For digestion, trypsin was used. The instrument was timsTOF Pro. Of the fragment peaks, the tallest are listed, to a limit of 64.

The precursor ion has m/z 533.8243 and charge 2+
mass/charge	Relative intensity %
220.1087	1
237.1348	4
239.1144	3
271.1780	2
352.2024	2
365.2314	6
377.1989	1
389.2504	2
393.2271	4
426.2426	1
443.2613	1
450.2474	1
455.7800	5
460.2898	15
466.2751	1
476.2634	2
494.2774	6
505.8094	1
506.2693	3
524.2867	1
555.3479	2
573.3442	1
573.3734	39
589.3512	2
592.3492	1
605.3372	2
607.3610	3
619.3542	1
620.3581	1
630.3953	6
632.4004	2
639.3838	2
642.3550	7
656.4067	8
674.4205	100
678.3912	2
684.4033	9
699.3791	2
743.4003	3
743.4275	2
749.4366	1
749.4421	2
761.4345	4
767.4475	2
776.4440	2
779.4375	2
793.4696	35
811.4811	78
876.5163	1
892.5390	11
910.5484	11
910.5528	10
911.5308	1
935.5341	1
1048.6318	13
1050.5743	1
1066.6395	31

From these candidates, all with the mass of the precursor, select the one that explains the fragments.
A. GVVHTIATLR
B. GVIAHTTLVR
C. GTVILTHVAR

A
b and y ions matched in the spectrum: 13 for A, 4 for B and 1 for C.

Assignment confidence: very strong, 99%
Assigned peaks: 237.1348 [int(VH)], 239.1144 [int(HT)], 271.1780 [y2-NH3], 365.2314 [a4], 389.2504 [y3], 393.2271 [b4], 443.2613 [y4-NH3], 455.7800 [y8++], 460.2898 [y4], 466.2751 [a5], 476.2634 [b5-H2O], 494.2774 [b5], 573.3734 [y5], 589.3512 [b6-H2O], 607.3610 [b6], 656.4067 [y6-H2O], 674.4205 [y6], 678.3912 [b7], 761.4345 [b8-H2O], 779.4375 [b8], 793.4696 [y7-H2O], 811.4811 [y7], 892.5390 [b9], 910.5484 [y8], 1066.6395 [prec]